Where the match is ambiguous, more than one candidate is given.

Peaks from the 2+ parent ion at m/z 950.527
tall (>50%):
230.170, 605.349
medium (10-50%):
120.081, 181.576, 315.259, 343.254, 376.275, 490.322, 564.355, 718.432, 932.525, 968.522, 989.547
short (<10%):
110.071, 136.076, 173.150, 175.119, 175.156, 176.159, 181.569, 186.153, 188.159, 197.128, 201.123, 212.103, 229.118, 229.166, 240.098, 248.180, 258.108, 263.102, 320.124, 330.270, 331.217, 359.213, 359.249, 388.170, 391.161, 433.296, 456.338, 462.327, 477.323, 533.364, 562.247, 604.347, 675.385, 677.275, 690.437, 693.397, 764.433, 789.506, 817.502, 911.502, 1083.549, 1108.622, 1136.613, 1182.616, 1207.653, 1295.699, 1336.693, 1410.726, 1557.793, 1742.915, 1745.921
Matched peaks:
whole tag	230.170
b3+	605.349
y1+	376.275
b1+	343.254
a1+	315.259
b4+	718.432
y3+	564.355
b6+	932.525
y7+	968.522
imm(F)	120.081
b2+	490.322
b7+	989.547
y5+	764.433
y8+	1083.549
y4+	693.397
y2+	477.323
a2+	462.327
y10+	1295.699
b5+	817.502
b8+	1136.613
y9+	1182.616
a8+	1108.622
a5+	789.506
a4+	690.437
internal DL	229.118
y11+	1410.726
y6+	911.502
b10+	1336.693
y12+	1557.793
internal DGFA	391.161
y4-H2O+	675.385
b9+	1207.653
internal DGF	320.124
internal FD	263.102
y1-NH3+	359.249
internal DL-CO	201.123
Candidate sequences:
* [TMT6plex]-LFDLVDGFAESTK[TMT6plex] (0.99)
Calculated mass: 1899.0395 Da; Matched intensity: 78%; Bond coverage: 12 of 12; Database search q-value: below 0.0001; Residues whose order the peaks leave open: none

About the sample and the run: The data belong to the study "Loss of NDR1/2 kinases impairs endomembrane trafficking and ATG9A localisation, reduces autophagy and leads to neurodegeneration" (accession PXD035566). The sample was obtained from Mus musculus. Conditions of this sample: strain: C57BL/6J background; material: hippocampus; time: postnatal day 20; extract: total proteome (phospho-enrichment flow-through), high-pH reversed-phase fraction; tmt mix: 5 control and 5 Ndr1/2 double knockout hippocampi; fraction: high-pH fraction 4. Cleaved with trypsin. Mass spectrometer: Orbitrap Eclipse. Fragmentation method: HCD.